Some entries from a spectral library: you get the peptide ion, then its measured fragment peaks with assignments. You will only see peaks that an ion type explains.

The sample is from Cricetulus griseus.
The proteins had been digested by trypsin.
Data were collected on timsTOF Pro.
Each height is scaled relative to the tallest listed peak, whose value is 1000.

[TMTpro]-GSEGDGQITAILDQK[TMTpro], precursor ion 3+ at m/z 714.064
[935.439, 1000] "b7"
[750.356, 859] "b5"
[807.488, 814] "y4"
[694.400, 724] "y3"
[1149.585, 432] "b9"
[579.379, 384] "y2"
[451.322, 322] "y1"
[1048.522, 320] "b8"
[1131.553, 246] "b9-H2O"
[578.311, 243] "b3"
[635.329, 236] "b4"
[917.426, 208] "b7-H2O"
[920.571, 204] "y5"
[449.265, 202] "b2"
[807.388, 142] "b6"
[677.388, 119] "y3-NH3"
[617.318, 102] "b4-H2O"
[1092.668, 94] "y7"
[790.462, 67] "y4-NH3"
Probability correct: 0.99